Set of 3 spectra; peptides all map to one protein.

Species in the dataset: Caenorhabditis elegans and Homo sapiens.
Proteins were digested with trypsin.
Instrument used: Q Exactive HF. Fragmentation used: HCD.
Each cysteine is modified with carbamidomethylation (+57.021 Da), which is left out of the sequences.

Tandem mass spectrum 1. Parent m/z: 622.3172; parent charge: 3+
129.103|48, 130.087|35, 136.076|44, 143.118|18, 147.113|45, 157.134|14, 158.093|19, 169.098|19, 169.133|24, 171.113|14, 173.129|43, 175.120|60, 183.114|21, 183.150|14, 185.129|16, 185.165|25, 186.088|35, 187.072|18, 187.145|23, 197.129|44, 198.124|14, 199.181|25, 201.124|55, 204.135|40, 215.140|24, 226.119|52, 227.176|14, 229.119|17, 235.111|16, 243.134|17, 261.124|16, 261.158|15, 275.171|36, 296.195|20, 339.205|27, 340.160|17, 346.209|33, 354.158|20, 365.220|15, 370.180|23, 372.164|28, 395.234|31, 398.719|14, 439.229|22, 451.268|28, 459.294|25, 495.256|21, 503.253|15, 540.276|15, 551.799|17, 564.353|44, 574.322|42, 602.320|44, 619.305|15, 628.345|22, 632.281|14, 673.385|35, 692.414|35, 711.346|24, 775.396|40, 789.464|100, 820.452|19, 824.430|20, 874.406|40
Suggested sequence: ANATVTVADSDFVDIAAGK
Probability: 99%
Fragment matches: 147.113 [y1], 204.135 [y2], 275.171 [y3], 346.209 [y4], 459.294 [y5], 574.322 [y6], 673.385 [y7], 820.452 [y8], 186.088 [b2], 129.103 [y1-H2O], 130.087 [y1-NH3], 503.253 [y10-NH3++], 340.160 [b4-H2O], 439.229 [b5-H2O], 540.276 [b6-H2O], 158.093 [a2]

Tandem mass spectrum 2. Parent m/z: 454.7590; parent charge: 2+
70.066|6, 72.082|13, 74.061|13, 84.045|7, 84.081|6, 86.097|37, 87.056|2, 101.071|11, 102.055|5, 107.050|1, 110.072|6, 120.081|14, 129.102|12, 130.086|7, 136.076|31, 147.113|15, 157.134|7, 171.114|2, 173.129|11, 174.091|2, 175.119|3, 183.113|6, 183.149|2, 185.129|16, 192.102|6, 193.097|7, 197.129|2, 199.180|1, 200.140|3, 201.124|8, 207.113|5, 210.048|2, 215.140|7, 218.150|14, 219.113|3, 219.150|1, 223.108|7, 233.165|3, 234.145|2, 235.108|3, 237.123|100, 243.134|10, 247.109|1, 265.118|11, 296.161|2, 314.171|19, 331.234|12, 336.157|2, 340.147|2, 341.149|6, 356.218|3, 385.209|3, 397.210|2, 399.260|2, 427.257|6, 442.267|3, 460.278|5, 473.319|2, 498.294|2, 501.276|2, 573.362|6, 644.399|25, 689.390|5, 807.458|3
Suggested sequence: TYALELAK
Probability: 99%
Fragment matches: 147.113 [y1], 218.150 [y2], 331.234 [y3], 460.278 [y4], 573.362 [y5], 644.399 [y6], 807.458 [y7], 265.118 [b2], 336.157 [b3], 129.102 [y1-H2O], 130.086 [y1-NH3], 200.140 [y2-H2O], 201.124 [y2-NH3], 442.267 [y4-H2O], 247.109 [b2-H2O], 74.061 [a1], 237.123 [a2], 157.134 [AL-CO internal], 185.129 [AL internal], 207.113 [YA-CO internal], 215.140 [LE-CO internal], 235.108 [YA internal], 243.134 [LE internal], 296.161 [ALE-H2O internal], 314.171 [ALE internal], 356.218 [LEL internal], 427.257 [ALEL internal], 84.045 [E-H2O immonium], 84.081 [K-NH3 immonium], 86.097 [L/I immonium], 102.055 [E immonium], 136.076 [Y immonium]

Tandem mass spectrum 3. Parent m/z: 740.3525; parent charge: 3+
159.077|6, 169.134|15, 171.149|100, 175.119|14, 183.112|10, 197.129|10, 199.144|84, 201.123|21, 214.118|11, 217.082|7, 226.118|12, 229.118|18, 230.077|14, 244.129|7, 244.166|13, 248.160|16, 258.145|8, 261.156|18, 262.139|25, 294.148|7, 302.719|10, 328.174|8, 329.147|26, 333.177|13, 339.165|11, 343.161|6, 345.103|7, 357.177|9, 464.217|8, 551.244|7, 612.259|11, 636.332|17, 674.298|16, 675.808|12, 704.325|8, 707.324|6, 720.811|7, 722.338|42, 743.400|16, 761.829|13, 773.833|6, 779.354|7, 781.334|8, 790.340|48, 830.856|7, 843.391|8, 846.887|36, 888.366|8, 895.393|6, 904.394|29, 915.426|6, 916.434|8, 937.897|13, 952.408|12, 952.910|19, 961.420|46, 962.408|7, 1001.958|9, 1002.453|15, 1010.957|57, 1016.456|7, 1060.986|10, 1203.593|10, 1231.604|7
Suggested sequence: VVVNDLGGDRHGTSSSSSMADK
Probability: 99%
Fragment matches: 262.139 [y2], 333.177 [y3], 464.217 [y4], 551.244 [y5], 675.808 [y13++], 761.829 [y15++], 790.340 [y16++], 846.887 [y17++], 904.394 [y18++], 961.420 [y19++], 1010.957 [y20++], 707.324 [y21+++], 199.144 [b2], 244.129 [y2-H2O], 781.334 [y16-H2O++], 895.393 [y18-H2O++], 952.408 [y19-H2O++], 952.910 [y19-NH3++], 1001.958 [y20-H2O++], 1002.453 [y20-NH3++], 171.149 [a2], 159.077 [GT internal], 201.123 [DL-CO internal], 214.118 [VN internal], 229.118 [DL internal], 230.077 [ND internal], 329.147 [VND internal], 343.161 [NDL internal]

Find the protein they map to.
SCP2 domain-containing protein (dhs-28, Q21481, Caenorhabditis elegans).

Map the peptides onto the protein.
TYALELAK (22-29), VVVNDLGGDRHGTSSSSSMADK (34-55), ANATVTVADSDFVDIAAGK (382-400).

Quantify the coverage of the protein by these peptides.
covered=49; length=436 residues; coverage=11%